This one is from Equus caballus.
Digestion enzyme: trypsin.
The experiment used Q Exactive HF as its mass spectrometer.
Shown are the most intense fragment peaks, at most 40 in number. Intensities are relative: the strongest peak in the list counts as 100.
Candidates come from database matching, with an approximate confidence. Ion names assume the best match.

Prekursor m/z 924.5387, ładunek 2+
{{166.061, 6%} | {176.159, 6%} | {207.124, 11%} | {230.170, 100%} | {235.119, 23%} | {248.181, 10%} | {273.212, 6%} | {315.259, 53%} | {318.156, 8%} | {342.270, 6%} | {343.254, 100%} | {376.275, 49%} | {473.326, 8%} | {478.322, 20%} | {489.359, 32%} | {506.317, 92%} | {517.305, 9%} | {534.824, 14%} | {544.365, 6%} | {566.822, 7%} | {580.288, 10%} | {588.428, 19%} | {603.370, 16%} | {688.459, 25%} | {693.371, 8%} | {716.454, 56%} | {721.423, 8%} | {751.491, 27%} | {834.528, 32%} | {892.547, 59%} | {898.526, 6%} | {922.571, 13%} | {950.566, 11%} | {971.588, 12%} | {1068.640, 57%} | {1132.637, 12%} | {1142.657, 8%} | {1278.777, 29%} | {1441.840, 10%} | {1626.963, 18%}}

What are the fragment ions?
- 230.170: intact tag
- 343.254: b1
- 506.317: b2
- 892.547: prec-CH4SO++
- 1068.640: y7-CH4SO
- 716.454: b4
- 315.259: a1
- 376.275: y1
- 489.359: y2
- 834.528: y5-CH4SO
- 1278.777: y9-CH4SO
- 751.491: y4
- 688.459: a4
- 235.119: internal-PH
- 478.322: a2
- 588.428: y3
- 603.370: b3
- 534.824: y7-CH4SO++
- 922.571: a6
- 971.588: y6-CH4SO
- 1132.637: y7
- 207.124: internal-PH-CO
- 950.566: b6
- 1441.840: y10-CH4SO
- 566.822: y7++
- 898.526: y5

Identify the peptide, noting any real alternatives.
- [+229.1629]-IYPLPHM[+15.9949]YVIK[+229.1629] 0.99